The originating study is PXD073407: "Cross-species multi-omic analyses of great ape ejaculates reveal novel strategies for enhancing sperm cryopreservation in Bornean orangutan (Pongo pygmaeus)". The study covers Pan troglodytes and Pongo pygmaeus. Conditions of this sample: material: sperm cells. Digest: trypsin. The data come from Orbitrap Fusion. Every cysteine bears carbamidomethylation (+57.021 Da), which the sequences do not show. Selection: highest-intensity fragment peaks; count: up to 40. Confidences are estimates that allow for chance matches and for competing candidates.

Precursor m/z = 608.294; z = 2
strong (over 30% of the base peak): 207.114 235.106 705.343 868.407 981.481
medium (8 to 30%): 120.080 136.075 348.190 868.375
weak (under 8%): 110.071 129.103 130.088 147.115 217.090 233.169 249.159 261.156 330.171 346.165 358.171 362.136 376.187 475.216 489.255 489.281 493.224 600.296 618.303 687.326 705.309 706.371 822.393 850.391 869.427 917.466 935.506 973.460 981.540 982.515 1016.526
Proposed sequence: unidentified
Precursor neutral mass: 1214.573 Da